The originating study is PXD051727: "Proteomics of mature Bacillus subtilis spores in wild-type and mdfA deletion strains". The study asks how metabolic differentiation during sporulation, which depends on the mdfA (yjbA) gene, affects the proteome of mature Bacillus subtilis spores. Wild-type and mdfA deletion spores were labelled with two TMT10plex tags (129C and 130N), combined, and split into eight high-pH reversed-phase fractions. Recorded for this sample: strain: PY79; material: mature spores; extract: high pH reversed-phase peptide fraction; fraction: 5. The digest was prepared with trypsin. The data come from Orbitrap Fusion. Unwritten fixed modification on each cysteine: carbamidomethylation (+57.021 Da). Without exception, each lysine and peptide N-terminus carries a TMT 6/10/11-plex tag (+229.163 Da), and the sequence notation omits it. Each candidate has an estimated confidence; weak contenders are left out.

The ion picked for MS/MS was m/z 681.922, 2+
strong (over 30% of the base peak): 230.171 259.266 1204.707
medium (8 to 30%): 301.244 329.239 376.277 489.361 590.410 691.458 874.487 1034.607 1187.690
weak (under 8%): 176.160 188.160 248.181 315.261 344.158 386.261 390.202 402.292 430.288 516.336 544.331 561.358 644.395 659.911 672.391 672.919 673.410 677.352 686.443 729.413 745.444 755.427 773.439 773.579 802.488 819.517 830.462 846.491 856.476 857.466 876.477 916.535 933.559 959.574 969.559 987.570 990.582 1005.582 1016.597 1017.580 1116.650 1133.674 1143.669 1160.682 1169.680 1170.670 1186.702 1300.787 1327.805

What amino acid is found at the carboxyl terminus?
The residue is lysine (K).

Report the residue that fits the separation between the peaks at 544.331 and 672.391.
For a gap of 128.060, the match is glutamine (Q), with residue mass 128.059.

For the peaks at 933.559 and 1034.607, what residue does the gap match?
The difference is 101.048, which corresponds to threonine (T), residue mass 101.048.

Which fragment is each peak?
y1 +K at 376.28 | y2 +L at 489.36 | y3 +T at 590.41 | y4 +T at 691.46 | y5 +Q at 819.52 | y6 +N at 933.56 | y7 +T at 1034.61 | b1 +V at 329.24 | b2 +T at 430.29 | b3 +N at 544.33 | b4 +Q at 672.39 | b5 +T at 773.44 | b6 +T at 874.49 | b7 +L at 987.57 | y5-NH3 at 802.49 | y6-NH3 at 916.54 | y7-H2O at 1016.60 | y7-NH3 at 1017.58 | b5-H2O at 755.43 | b6-H2O at 856.48 | b6-NH3 at 857.47 | b7-H2O at 969.56 | a1 at 301.24 | a2 at 402.29 | a3 at 516.34 | a4 at 644.40 | a5 at 745.44 | a6 at 846.49 | a7 at 959.57 | prec-H2O++ at 672.92 | prec-NH3++ at 673.41 | internal TNQ at 344.16 | intact tag at 230.17

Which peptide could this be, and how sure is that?
  VTNQTTLK - 99%

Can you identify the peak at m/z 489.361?
The m/z 489.361 peak is y2, meaning the last 2 residues (LK), charge 1+.

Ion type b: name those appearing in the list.
b1, b2, b3, b4, b5, b6 and b7.